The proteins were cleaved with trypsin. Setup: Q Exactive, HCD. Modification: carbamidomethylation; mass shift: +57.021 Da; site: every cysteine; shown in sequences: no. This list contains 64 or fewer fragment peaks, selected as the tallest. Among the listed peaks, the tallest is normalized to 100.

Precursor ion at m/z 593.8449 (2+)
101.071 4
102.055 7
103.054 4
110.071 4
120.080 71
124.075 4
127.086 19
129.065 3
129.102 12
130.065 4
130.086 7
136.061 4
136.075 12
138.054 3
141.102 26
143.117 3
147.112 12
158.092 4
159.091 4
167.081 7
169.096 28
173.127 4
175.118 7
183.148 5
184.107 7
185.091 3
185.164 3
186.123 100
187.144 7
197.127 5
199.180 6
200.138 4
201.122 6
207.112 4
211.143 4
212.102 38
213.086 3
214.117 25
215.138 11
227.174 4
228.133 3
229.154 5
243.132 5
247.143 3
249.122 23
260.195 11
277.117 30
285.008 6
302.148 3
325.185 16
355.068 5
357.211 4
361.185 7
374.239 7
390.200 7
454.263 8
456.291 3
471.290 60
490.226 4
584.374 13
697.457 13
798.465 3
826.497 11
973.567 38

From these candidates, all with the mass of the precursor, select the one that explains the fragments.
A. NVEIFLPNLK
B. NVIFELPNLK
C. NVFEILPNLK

C
The matched b and y ions number 7 for A, 8 for B and 11 for C.

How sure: 99%
Fragment matches: Imm-E at 102.06; Imm-F at 120.08; y(1)-H2O+ at 129.10; y(1)-NH3+ at 130.09; y(1)+ at 147.11; internal-LP-CO at 183.15; internal-PN-CO at 184.11; a(2)+ at 186.12; internal-IL-CO at 199.18; internal-NL-CO at 200.14; internal-LP at 211.14; internal-PN at 212.10; b(2)+ at 214.12; internal-EI-CO at 215.14; internal-IL at 227.17; internal-NL at 228.13; internal-EI at 243.13; internal-VF at 247.14; internal-FE-CO at 249.12; y(2)+ at 260.20; internal-FE at 277.12; internal-LPN at 325.19; y(3)-NH3+ at 357.21; b(3)+ at 361.19; y(3)+ at 374.24; internal-FEI at 390.20; y(4)-NH3+ at 454.26; y(4)+ at 471.29; b(4)+ at 490.23; y(5)+ at 584.37; y(6)+ at 697.46; y(7)+ at 826.50; y(8)+ at 973.57